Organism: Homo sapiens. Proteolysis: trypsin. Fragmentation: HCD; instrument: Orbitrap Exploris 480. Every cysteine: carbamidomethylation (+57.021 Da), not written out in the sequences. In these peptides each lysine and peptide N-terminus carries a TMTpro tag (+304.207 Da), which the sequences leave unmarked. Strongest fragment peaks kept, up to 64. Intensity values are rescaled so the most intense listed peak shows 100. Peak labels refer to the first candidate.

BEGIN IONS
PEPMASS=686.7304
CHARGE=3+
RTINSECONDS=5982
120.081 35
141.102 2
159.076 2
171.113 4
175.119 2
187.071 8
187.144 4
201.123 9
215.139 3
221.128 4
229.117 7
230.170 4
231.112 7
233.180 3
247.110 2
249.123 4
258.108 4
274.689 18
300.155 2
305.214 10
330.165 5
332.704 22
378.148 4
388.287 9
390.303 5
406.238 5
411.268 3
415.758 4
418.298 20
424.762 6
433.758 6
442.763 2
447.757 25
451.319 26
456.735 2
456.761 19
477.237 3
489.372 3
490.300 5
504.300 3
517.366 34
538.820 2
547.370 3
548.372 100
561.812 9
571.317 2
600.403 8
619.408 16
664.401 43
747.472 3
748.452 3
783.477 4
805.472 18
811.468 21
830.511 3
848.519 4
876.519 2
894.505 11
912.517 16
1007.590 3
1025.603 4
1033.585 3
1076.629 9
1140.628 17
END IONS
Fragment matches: 451.319 y1 | 548.372 y2 | 274.689 y2(2+) | 619.408 y3 | 748.452 y4 | 805.472 y5 | 1033.585 y7 | 418.298 b1 | 517.366 b2 | 664.401 b3 | 811.468 b4 | 912.517 b5 | 1025.603 b6 | 1140.628 b7 | 600.403 b3-CH4SO | 747.472 b4-CH4SO | 848.519 b5-CH4SO | 894.505 b5-H2O | 1007.590 b6-H2O | 1076.629 b7-CH4SO | 390.303 a1 | 489.372 a2 | 783.477 a4 | 159.076 internal-GE-CO | 171.113 internal-IG | 187.071 internal-GE | 187.144 internal-TI-CO | 201.123 internal-ID-CO | 215.139 internal-TI | 221.128 internal-FT-CO | 229.117 internal-ID | 231.112 internal-FT-H2O | 247.110 internal-VM[Oxidation] | 249.123 internal-FT | 258.108 internal-GEA | 300.155 internal-IGE | 330.165 internal-TID | 477.237 internal-FTID | 120.081 Imm-F | 305.214 tag ion
Sequences that fit:
#1 IVM[Oxidation]FTIDIGEAPK	99%
Modifications: oxidation on M3
Calculated mass: 2057.1728 Da
Precursor error: -1.7 ppm
Explained intensity: 77%
Backbone bonds with an ion: 12 of 12
Measured neutral mass: 2057.169 Da
Residues the ladder does not order: none